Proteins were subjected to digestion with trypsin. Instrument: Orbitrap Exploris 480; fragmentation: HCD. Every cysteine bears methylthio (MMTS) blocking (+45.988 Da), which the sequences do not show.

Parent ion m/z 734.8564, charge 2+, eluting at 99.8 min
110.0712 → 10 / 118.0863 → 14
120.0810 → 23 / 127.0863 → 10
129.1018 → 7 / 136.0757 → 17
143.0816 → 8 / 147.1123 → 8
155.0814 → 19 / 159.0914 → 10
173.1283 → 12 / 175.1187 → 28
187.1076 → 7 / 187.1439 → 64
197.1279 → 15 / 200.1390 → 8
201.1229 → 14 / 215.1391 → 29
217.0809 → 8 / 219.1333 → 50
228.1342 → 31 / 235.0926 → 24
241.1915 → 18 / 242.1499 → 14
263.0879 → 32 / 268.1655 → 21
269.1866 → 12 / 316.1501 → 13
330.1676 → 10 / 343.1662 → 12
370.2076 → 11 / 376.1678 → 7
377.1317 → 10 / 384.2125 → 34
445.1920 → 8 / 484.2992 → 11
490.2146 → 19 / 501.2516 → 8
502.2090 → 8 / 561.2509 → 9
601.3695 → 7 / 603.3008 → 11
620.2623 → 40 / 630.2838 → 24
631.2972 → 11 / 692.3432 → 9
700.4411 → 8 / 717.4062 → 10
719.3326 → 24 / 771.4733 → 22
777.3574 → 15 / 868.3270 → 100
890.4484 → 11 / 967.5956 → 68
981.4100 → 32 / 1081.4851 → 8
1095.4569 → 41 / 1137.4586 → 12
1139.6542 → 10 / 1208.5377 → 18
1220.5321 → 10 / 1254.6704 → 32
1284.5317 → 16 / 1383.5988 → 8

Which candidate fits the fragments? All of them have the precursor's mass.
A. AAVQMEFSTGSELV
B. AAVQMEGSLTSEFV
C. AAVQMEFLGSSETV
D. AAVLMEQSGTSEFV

Option C, AAVQMEFLGSSETV. Matched b and y fragment ions: 8 for A, 6 for B, 10 for C and 3 for D.

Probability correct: 99%
Peaks accounted for: y1 at 118.0863, y2 at 219.1333, y7 at 692.3432, b2 at 143.0816, b3 at 242.1499, b4 at 370.2076, b5 at 501.2516, b6 at 630.2838, b7 at 777.3574, b8 at 890.4484, y2-H2O at 201.1229, y3-H2O at 330.1676, y6-H2O at 561.2509, y10-H2O at 1081.4851, F immonium at 120.0810
Another precursor seems to contribute: LCLNICVGESGDR, charge 2, m/z 735.82; its peaks: y1 at 175.1187, b2 at 263.0879, b4 at 490.2146, b5 at 603.3008, y6 at 620.2623, y7 at 719.3326, y8 at 868.3270, y9 at 981.4100, y10 at 1095.4569, y11 at 1208.5377